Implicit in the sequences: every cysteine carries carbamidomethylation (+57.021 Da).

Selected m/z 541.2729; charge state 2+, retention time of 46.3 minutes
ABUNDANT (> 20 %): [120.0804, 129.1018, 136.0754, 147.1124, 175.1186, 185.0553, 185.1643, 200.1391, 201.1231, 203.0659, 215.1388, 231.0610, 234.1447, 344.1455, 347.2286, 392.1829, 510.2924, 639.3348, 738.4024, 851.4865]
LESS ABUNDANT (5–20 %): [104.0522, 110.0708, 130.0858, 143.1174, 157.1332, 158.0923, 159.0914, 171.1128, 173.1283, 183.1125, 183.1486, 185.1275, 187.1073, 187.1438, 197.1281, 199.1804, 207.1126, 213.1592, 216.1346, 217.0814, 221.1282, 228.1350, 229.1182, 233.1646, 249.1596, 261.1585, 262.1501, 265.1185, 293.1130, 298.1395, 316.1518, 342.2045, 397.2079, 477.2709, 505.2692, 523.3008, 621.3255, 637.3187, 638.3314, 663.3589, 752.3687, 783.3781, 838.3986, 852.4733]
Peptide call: DDLVEYISK, 99%
Modified residues: none
Molecular formula: C48H76N10O18
Monoisotopic mass: 1080.5339 Da
Precursor mass error: -2.5 ppm
Explained intensity: 63%
Backbone bonds with an ion: 7 of 8
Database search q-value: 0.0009
Measured neutral mass: 1080.531 Da
Order not shown by the fragments: none
Peak identities: y1-H2O 129.1018, y1-NH3 130.0858, imm Y 136.0754, y1 147.1124, IS-CO internal 173.1283, IS-H2O internal 183.1125, LV-CO internal 185.1643, IS internal 201.1231, a2 203.0659, LV internal 213.1592, y2-H2O 216.1346, DL internal 229.1182, b2 231.0610, y2 234.1447, EY-CO internal 265.1185, EY internal 293.1130, a3 316.1518, LVE internal 342.2045, b3 344.1455, y3 347.2286, VEY internal 392.1829, LVEY internal 505.2692, y4 510.2924, y5-H2O 621.3255, y5 639.3348, y6 738.4024, y7 851.4865

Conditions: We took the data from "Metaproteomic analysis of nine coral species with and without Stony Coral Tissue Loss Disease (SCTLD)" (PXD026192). The digestion used trypsin. Instrument: Orbitrap Fusion Lumos.